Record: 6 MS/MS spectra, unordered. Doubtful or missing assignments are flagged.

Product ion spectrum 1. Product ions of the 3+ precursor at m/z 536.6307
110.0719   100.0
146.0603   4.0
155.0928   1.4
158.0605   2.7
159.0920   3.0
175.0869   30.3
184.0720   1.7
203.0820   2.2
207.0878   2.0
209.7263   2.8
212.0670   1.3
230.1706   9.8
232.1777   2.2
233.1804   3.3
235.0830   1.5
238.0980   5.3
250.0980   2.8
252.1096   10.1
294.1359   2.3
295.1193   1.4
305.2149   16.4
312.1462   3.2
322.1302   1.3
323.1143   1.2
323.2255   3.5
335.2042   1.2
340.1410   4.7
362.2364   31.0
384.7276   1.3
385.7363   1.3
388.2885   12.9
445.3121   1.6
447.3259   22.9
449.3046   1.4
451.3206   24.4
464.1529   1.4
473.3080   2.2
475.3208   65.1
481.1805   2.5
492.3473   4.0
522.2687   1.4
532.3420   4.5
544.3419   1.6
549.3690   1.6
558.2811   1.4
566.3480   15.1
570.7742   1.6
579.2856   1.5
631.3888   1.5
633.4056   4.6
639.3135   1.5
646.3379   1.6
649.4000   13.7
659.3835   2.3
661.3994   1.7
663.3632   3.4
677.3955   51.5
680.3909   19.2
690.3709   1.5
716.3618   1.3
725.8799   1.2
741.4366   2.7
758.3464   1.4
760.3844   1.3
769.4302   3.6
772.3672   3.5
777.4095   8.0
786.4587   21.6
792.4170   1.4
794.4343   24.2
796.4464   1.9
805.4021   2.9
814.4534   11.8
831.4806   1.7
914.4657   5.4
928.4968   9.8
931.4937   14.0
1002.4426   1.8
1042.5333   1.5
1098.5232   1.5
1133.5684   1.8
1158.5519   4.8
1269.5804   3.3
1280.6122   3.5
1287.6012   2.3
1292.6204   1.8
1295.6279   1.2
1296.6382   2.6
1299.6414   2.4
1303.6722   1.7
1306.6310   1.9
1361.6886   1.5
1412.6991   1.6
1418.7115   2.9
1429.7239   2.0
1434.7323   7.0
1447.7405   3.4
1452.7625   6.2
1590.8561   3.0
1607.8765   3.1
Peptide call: [TMTpro]-GIW[Oxidation]HNNDK[TMTpro] (confidence 0.75); none of these (confidence 0.25)
Observed mass: 1606.870 Da
Peaks accounted for:
imm H	110.0719
imm W	159.0920
HN internal	252.1096
tag ion	305.2149
W[Oxidation]H-CO internal	312.1462
W[Oxidation]H internal	340.1410
b1	362.2364
a2	447.3259
y1	451.3206
b2	475.3208
HNND internal	481.1805
y6-H2O++	558.2811
y2	566.3480
b7-NH3++	570.7742
b7++	579.2856
a3	649.4000
b3-H2O	659.3835
y3-NH3	663.3632
b3	677.3955
y3	680.3909
y4-NH3	777.4095
a4	786.4587
y4	794.4343
b4-H2O	796.4464
b4	814.4534
y5-NH3	914.4657
b5	928.4968
y5	931.4937
b6	1042.5333
y6	1133.5684
p	1607.8765

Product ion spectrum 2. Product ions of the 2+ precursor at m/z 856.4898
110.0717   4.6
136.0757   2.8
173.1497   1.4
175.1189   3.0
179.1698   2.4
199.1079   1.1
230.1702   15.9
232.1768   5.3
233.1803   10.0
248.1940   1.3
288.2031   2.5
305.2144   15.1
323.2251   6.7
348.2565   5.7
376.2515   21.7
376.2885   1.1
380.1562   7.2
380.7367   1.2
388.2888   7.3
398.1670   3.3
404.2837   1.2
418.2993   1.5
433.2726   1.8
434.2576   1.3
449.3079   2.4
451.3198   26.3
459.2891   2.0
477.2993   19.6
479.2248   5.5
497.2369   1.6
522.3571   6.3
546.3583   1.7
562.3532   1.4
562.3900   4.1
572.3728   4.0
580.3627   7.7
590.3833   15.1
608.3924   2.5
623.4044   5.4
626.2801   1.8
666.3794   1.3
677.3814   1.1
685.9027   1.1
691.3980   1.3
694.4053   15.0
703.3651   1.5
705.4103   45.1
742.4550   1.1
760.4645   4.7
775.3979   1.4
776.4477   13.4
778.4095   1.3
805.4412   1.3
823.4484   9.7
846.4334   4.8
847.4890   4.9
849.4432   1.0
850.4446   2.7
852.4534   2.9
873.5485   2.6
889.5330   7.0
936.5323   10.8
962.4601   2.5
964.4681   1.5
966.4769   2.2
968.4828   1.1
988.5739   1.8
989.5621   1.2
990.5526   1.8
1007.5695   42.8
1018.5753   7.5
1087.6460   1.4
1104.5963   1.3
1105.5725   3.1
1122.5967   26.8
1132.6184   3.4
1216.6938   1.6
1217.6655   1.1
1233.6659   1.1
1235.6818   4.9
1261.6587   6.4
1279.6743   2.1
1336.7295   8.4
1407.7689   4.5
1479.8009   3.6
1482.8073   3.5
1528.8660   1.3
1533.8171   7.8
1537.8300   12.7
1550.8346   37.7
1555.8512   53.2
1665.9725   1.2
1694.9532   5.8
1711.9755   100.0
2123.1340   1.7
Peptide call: [TMTpro]-ATLN[Deamidated]ALENEK[TMTpro] (confidence 0.99)
Explained intensity: 61%; Bond coverage: 9 of 9; Observed mass: 1710.965 Da
Peaks accounted for:
tag ion	305.2144
a1	348.2565
b1	376.2515
a2	449.3079
y1	451.3198
b2-H2O	459.2891
b2	477.2993
y2-H2O	562.3532
a3	562.3900
b3-H2O	572.3728
y2	580.3627
b3	590.3833
y3-NH3	677.3814
y3	694.4053
b4	705.4103
b5	776.4477
y4-H2O	805.4412
y4	823.4484
p-H2O++	847.4890
b6	889.5330
y5	936.5323
y6-H2O	989.5621
y6	1007.5695
b7	1018.5753
y7-NH3	1105.5725
y7	1122.5967
b8	1132.6184
y8-H2O	1217.6655
a9	1233.6659
y8	1235.6818
b9	1261.6587
y9	1336.7295
p	1711.9755

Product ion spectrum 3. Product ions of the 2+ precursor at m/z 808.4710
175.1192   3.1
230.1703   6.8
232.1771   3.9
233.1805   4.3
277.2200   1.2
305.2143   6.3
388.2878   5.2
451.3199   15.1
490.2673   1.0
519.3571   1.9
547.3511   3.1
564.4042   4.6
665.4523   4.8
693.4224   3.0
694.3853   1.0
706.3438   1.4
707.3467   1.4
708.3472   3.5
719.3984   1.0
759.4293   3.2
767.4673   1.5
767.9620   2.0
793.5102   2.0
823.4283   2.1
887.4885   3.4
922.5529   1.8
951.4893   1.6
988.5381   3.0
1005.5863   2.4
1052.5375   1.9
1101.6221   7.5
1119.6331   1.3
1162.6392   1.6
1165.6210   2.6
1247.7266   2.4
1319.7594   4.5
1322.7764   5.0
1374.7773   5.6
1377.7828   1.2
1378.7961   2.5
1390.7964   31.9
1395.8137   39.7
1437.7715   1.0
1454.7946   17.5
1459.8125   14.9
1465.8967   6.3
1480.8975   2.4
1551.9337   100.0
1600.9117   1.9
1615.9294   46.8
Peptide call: K[TMTpro]NM[Oxidation]EQTIK[TMTpro] (confidence 0.80); [TMTpro]-KNM[Oxidation]EQTIK[TMTpro] (confidence 0.10)
Observed mass: 1614.927 Da
Peaks accounted for (top candidate):
tag ion	305.2143
y1	451.3199
a2	519.3571
b2	547.3511
y2	564.4042
y3	665.4523
b3	694.3853
b4-CH4SO	759.4293
y4	793.5102
b4	823.4283
b5-CH4SO	887.4885
y5	922.5529
b5	951.4893
b6-CH4SO	988.5381
y6-CH4SO	1005.5863
b6	1052.5375
b7-CH4SO	1101.6221
y7-CH4SO	1119.6331
b7	1165.6210
p	1615.9294

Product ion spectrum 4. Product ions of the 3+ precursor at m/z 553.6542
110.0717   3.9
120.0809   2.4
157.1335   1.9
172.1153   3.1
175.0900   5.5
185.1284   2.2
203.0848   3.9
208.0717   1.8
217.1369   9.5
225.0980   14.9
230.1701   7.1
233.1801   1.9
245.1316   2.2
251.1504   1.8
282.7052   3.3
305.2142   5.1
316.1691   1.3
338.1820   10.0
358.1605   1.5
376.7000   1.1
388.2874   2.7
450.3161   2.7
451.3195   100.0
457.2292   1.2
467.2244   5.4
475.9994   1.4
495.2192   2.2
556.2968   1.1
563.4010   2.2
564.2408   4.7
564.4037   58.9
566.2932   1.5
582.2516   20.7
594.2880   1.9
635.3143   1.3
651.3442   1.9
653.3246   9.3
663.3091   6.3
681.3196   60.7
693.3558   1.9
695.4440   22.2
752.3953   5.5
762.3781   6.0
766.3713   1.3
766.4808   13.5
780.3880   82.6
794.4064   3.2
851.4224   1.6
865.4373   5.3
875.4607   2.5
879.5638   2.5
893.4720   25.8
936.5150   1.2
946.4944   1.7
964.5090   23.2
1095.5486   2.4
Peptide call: SHLEDVVLAMLK[TMTpro] (confidence 0.99)
Explained intensity: 92%; Bond coverage: 10 of 11; Observed mass: 1657.941 Da
Peaks accounted for:
imm H	110.0717
LA-CO internal	157.1335
AM-CO internal	175.0900
LA internal	185.1284
AM internal	203.0848
ML-CO internal	217.1369
b2	225.0980
ML internal	245.1316
HL internal	251.1504
y2++	282.7052
tag ion	305.2142
LAM internal	316.1691
b3	338.1820
LED internal	358.1605
y1	451.3195
LEDV internal	457.2292
b4	467.2244
HLED internal	495.2192
b5-H2O	564.2408
y2	564.4037
b5	582.2516
a6	653.3246
b6-H2O	663.3091
b6	681.3196
y3	695.4440
a7	752.3953
b7-H2O	762.3781
y4	766.4808
b7	780.3880
b8-H2O	875.4607
y5	879.5638
b8	893.4720
a9	936.5150
b9-H2O	946.4944
b9	964.5090
b10	1095.5486

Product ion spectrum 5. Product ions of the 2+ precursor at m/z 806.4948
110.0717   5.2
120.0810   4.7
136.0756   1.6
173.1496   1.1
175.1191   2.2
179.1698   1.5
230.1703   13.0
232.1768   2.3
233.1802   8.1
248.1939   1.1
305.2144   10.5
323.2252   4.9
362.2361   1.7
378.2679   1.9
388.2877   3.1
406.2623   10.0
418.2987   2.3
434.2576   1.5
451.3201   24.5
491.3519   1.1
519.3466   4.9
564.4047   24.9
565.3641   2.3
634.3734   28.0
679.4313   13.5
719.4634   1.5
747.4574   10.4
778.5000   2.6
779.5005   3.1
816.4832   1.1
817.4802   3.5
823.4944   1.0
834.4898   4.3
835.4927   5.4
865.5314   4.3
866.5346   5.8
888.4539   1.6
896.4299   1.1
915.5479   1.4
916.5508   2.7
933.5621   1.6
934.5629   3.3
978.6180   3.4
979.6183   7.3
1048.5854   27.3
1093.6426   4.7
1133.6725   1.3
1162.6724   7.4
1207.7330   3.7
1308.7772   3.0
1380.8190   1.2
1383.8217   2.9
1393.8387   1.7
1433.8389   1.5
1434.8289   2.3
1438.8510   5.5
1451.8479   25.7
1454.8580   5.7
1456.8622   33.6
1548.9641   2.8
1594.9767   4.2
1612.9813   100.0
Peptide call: [TMTpro]-TLDLSVDIK[TMTpro] (confidence 0.99)
Explained intensity: 38%; Bond coverage: 8 of 8; Observed mass: 1610.975 Da; Specificity: one end was not made by the enzyme
Peaks accounted for:
tag ion	305.2144
a1	378.2679
b1	406.2623
y1	451.3201
a2	491.3519
b2	519.3466
y2	564.4047
b3	634.3734
y3	679.4313
a4	719.4634
b4	747.4574
y4	778.5000
b5-H2O	816.4832
b5	834.4898
y5	865.5314
b6-H2O	915.5479
b6	933.5621
y6	978.6180
b7	1048.5854
y7	1093.6426

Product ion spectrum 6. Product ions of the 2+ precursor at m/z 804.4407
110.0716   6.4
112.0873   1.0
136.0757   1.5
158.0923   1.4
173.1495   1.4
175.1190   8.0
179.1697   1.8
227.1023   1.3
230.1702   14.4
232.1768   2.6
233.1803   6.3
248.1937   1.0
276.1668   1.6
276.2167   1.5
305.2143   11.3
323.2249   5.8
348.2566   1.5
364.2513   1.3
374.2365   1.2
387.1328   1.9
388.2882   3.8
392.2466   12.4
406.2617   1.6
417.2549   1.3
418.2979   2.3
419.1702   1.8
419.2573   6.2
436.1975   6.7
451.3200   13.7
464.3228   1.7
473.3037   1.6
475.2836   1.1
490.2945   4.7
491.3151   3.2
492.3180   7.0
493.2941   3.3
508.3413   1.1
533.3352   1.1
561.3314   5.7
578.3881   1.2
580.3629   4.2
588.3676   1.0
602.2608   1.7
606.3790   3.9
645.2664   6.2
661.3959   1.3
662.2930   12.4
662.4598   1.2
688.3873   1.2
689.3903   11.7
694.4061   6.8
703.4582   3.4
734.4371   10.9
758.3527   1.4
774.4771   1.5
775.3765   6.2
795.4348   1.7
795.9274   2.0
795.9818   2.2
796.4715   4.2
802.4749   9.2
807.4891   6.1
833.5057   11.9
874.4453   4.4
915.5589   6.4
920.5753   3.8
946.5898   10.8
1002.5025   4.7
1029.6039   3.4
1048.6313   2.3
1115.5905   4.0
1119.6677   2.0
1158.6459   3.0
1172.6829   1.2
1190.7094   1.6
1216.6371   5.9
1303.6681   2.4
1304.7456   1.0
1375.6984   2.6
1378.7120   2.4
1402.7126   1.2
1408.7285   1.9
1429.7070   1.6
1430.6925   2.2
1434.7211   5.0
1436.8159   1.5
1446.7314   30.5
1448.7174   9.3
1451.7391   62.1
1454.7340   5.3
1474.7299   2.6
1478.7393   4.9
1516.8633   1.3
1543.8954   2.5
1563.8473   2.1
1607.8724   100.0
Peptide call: [TMTpro]-STLQVLPEC[Carbamidomethyl]TR (confidence 0.99)
Explained intensity: 43%; Bond coverage: 9 of 10; Observed mass: 1606.867 Da; Specificity: one end was not made by the enzyme
Peaks accounted for:
imm R-NH3	112.0873
y1-NH3	158.0923
y1	175.1190
y2	276.1668
tag ion	305.2143
a1	364.2513
PEC[Carbamidomethyl] internal	387.1328
b1	392.2466
y3-NH3	419.1702
y3	436.1975
b2-H2O	475.2836
b2	493.2941
a3	578.3881
b3-H2O	588.3676
b3	606.3790
y5-NH3	645.2664
y5	662.2930
b4	734.4371
y6-NH3	758.3527
y6	775.3765
p-H2O++	795.4348
p-NH3++	795.9274
b5	833.5057
y7	874.4453
b6	946.5898
y8	1002.5025
y9	1115.5905
b8	1172.6829
y10	1216.6371
p	1607.8724

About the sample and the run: Organism: Python bivittatus. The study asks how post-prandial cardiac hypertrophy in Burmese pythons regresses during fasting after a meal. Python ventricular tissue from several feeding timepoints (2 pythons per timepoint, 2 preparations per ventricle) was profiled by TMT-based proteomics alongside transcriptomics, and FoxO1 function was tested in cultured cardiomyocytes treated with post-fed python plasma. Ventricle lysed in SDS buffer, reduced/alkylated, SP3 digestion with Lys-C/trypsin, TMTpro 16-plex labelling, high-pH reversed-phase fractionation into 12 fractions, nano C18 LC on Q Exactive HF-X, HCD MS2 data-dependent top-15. Digestion protease: trypsin. Which instrument? Q Exactive HF-X. Where isotope peaks gave a fragment's charge, it was converted to its singly charged m/z.